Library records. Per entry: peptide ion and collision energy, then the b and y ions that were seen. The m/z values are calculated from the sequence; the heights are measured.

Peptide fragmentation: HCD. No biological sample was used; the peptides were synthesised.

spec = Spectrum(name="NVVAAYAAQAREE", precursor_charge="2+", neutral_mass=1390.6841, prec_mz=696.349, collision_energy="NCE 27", peak_list=[
    (148.060, 23, "y1"),
    (214.119, 999, "b2"),
    (277.103, 20, "y2"),
    (313.187, 673, "b3"),
    (384.224, 312, "b4"),
    (387.691, 3, "y7^2+"),
    (433.204, 122, "y3"),
    (455.261, 225, "b5"),
    (469.222, 18, "y8^2+"),
    (504.241, 176, "y4"),
    (504.741, 19, "y9^2+"),
    (540.259, 6, "y10^2+"),
    (558.301, 3, "b11^2+"),
    (589.794, 36, "y11^2+"),
    (618.325, 79, "b6"),
    (622.823, 8, "b12^2+"),
    (632.300, 174, "y5"),
    (689.362, 50, "b7"),
    (703.337, 363, "y6"),
    (760.399, 24, "b8"),
    (774.374, 440, "y7"),
    (888.457, 8, "b9"),
    (937.437, 476, "y8"),
    (959.495, 11, "b10"),
    (1008.474, 423, "y9"),
    (1079.512, 643, "y10"),
    (1115.596, 36, "b11"),
    (1178.580, 425, "y11"),
    (1244.638, 4, "b12")
])

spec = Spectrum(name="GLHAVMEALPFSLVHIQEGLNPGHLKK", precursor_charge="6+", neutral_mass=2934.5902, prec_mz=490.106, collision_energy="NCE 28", peak_list=[
    (147.113, 163, "y1"),
    (171.113, 125, "b2"),
    (308.172, 180, "b3"),
    (340.216, 589, "y6^2+"),
    (379.209, 228, "b4"),
    (388.292, 152, "y3"),
    (397.238, 286, "y7^2+"),
    (405.202, 546, "b8^2+"),
    (461.744, 418, "b9^2+"),
    (478.277, 501, "b5"),
    (490.944, 479, "y13^3+"),
    (510.271, 123, "b10^2+"),
    (523.967, 225, "y14^3+"),
    (561.662, 356, "y15^3+"),
    (590.672, 999, "y16^3+"),
    (609.318, 127, "b6"),
    (610.841, 176, "y11^2+"),
    (667.383, 152, "y12^2+"),
    (672.046, 803, "y18^3+"),
    (679.425, 604, "y6"),
    (735.912, 195, "y13^2+"),
    (738.360, 267, "b7"),
    (785.447, 165, "y14^2+"),
    (793.468, 200, "y7"),
    (809.397, 985, "b8"),
    (885.505, 209, "y16^2+"),
    (922.482, 350, "b9"),
    (922.498, 350, "b17^2+"),
    (922.502, 350, "y25^3+")
])

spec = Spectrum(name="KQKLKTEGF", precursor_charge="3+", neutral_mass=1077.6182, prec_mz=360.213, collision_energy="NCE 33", peak_list=[
    (166.086, 999, "y1"),
    (223.108, 182, "y2"),
    (257.161, 126, "b2"),
    (313.721, 16, "b5^2+"),
    (364.245, 42, "b6^2+"),
    (385.256, 39, "b3"),
    (411.740, 15, "y7^2+"),
    (428.766, 11, "b7^2+"),
    (457.277, 51, "b8^2+"),
    (498.340, 70, "b4"),
    (581.293, 58, "y5"),
    (626.435, 17, "b5"),
    (694.377, 15, "y6")
])

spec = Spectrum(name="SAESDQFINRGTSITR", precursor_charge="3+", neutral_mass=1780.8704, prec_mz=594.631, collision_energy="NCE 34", peak_list=[
    (159.076, 468, "b2"),
    (175.119, 313, "y1"),
    (276.167, 23, "y2"),
    (288.119, 91, "b3"),
    (395.730, 25, "y7^2+"),
    (452.752, 215, "y8^2+"),
    (476.283, 42, "y4"),
    (509.294, 291, "y9^2+"),
    (582.828, 319, "y10^2+"),
    (634.352, 138, "y6"),
    (646.857, 681, "y11^2+"),
    (704.371, 284, "y12^2+"),
    (747.887, 999, "y13^2+"),
    (804.387, 113, "b15^2+"),
    (812.408, 839, "y14^2+"),
    (847.926, 86, "y15^2+")
])

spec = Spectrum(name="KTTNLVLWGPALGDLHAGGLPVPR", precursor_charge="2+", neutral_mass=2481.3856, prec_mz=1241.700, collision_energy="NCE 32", peak_list=[
    (175.119, 83, "y1"),
    (272.172, 101, "y2"),
    (468.293, 152, "y4"),
    (558.325, 160, "b5"),
    (657.393, 295, "b6"),
    (695.420, 74, "y7"),
    (763.926, 34, "y16^2+"),
    (766.457, 99, "y8"),
    (770.477, 270, "b7"),
    (856.965, 76, "y17^2+"),
    (903.516, 74, "y9"),
    (913.507, 63, "y18^2+"),
    (956.556, 354, "b8"),
    (1013.578, 151, "b9"),
    (1016.600, 357, "y10"),
    (1056.584, 35, "b21^2+"),
    (1131.627, 49, "y11"),
    (1177.653, 86, "y23^2+"),
    (1181.668, 30, "b11"),
    (1188.648, 203, "y12"),
    (1294.752, 44, "b12"),
    (1301.732, 89, "y13"),
    (1466.800, 47, "b14"),
    (1469.822, 546, "y15"),
    (1526.844, 999, "y16"),
    (1712.923, 625, "y17"),
    (1826.007, 375, "y18"),
    (1925.076, 102, "y19")
])

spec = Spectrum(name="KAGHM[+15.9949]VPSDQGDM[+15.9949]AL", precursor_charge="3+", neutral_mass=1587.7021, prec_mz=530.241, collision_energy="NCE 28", peak_list=[
    (132.102, 539, "y1"),
    (200.139, 10, "b2"),
    (203.139, 345, "y2"),
    (271.131, 63, "b5^2+"),
    (320.665, 164, "b6^2+"),
    (350.174, 45, "y3"),
    (369.192, 30, "b7^2+"),
    (394.220, 34, "b4"),
    (412.708, 25, "b8^2+"),
    (470.221, 111, "b9^2+"),
    (534.251, 166, "b10^2+"),
    (541.255, 41, "b5"),
    (562.761, 97, "b11^2+"),
    (620.275, 985, "b12^2+"),
    (640.324, 224, "b6"),
    (693.792, 999, "b13^2+"),
    (729.311, 752, "b14^2+"),
    (939.435, 49, "b9"),
    (949.393, 18, "y9"),
    (1067.494, 20, "b10"),
    (1239.542, 10, "b12")
])

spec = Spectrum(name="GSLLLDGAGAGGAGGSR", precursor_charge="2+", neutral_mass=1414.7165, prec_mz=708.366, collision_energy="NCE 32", peak_list=[
    (175.119, 50, "y1"),
    (258.145, 369, "b3"),
    (371.229, 276, "b4"),
    (376.194, 72, "y4"),
    (447.231, 23, "y5"),
    (484.313, 21, "b5"),
    (504.252, 56, "y6"),
    (561.274, 265, "y7"),
    (632.311, 130, "y8"),
    (689.333, 686, "y9"),
    (760.370, 171, "y10"),
    (817.391, 885, "y11"),
    (932.418, 999, "y12"),
    (1045.502, 564, "y13"),
    (1158.586, 105, "y14")
])

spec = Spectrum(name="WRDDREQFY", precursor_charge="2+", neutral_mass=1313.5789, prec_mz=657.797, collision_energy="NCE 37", peak_list=[
    (182.081, 999, "y1"),
    (329.150, 511, "y2"),
    (343.188, 339, "b2"),
    (365.175, 361, "b5^2+"),
    (429.696, 677, "b6^2+"),
    (458.215, 468, "b3"),
    (493.726, 503, "b7^2+"),
    (564.757, 274, "y8^2+"),
    (567.260, 87, "b8^2+"),
    (573.242, 950, "b4"),
    (742.352, 626, "y5"),
    (857.379, 727, "y6"),
    (858.385, 501, "b6"),
    (972.406, 906, "y7")
])

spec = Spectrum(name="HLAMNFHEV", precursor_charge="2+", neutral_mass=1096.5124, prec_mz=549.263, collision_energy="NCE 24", peak_list=[
    (251.150, 628, "b2"),
    (426.203, 381, "b7^2+"),
    (490.724, 999, "b8^2+"),
    (714.339, 189, "b6"),
    (847.377, 808, "y7"),
    (851.398, 153, "b7"),
    (960.461, 267, "y8")
])

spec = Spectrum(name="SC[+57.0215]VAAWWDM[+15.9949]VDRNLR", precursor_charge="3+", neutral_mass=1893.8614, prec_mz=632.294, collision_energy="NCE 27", peak_list=[
    (175.119, 31, "y1"),
    (248.070, 395, "b2"),
    (279.677, 8, "y4^2+"),
    (288.203, 16, "y2"),
    (347.138, 141, "b3"),
    (402.246, 8, "y3"),
    (418.175, 61, "b4"),
    (460.243, 50, "y7^2+"),
    (489.213, 30, "b5"),
    (517.756, 32, "y8^2+"),
    (558.347, 35, "y4"),
    (610.796, 140, "y9^2+"),
    (703.835, 294, "y10^2+"),
    (739.354, 414, "y11^2+"),
    (774.872, 999, "y12^2+"),
    (824.407, 875, "y13^2+"),
    (904.422, 20, "y14^2+")
])

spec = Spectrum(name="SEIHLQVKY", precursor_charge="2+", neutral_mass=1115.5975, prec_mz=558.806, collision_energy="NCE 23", peak_list=[
    (182.081, 467, "y1"),
    (217.082, 234, "b2"),
    (310.176, 297, "y2"),
    (330.166, 70, "b3"),
    (394.227, 158, "y6^2+"),
    (409.245, 117, "y3"),
    (450.769, 492, "y7^2+"),
    (467.225, 193, "b4"),
    (468.269, 399, "b8^2+"),
    (515.290, 32, "y8^2+"),
    (537.303, 103, "y4"),
    (580.309, 171, "b5"),
    (650.387, 176, "y5"),
    (708.367, 347, "b6"),
    (787.446, 343, "y6"),
    (807.436, 999, "b7"),
    (900.530, 115, "y7")
])